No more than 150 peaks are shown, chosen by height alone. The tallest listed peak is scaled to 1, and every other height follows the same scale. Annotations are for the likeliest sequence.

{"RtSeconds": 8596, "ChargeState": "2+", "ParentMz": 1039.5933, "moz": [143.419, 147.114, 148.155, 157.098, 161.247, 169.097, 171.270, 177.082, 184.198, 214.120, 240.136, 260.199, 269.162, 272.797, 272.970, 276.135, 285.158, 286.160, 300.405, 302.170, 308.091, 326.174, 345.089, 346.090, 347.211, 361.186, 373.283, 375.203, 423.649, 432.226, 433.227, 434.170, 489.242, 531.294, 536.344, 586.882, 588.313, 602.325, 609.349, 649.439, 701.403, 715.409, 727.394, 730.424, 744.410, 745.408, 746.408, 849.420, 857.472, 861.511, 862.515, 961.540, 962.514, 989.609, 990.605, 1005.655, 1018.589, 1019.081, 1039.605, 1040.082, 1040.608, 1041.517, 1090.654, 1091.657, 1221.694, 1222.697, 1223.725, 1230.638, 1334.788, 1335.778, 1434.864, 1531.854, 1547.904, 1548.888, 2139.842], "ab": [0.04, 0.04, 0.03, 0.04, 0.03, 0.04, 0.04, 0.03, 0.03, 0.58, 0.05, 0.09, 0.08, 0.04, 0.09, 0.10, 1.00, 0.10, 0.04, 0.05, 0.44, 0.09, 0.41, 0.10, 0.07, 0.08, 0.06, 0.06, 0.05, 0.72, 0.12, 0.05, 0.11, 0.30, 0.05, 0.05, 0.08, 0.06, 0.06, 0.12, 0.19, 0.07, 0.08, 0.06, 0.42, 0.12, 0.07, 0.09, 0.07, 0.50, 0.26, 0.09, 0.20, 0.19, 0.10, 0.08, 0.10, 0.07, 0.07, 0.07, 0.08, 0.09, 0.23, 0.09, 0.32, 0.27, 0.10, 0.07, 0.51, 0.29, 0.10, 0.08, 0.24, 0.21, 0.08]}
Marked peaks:
147.114 y1
260.199 y2
373.283 y3
536.344 y4
649.439 y5
861.511 y7
989.609 y8
1090.654 y9
1221.694 y10
1334.788 y11
1547.904 y13
961.540 y17(2+)
157.098 b1
214.120 b2
285.158 b3
432.226 b4
531.294 b5
744.410 b7
609.349 b11(2+)
276.135 int(GAF)
326.174 int(PDL)
361.186 int(FVN)
375.203 int(GAFV)
602.325 int(PDLYL)
715.409 int(PDLYLL)
286.160 b3+i
433.227 b4+i
745.408 b7+i
746.408 b7+2i
862.515 y7+i
990.605 y8+i
1091.657 y9+i
1222.697 y10+i
ID: [Carbamyl]-IGAFVNVLMTKPDLYLLK
Confidence in the match: strong, 90%
Elemental formula: C98H160N22O25S
Monoisotopic mass: 2077.1646 Da
Intensity explained: 63%
Precursor neutral mass: 2077.172 Da

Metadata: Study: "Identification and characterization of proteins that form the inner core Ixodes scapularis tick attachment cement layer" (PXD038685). Species in the dataset: Ixodes scapularis and Oryctolagus cuniculus. The sample: extract: urea protein extract, trypsin digest. Proteins were digested with trypsin. Instrument: Q Exactive HF.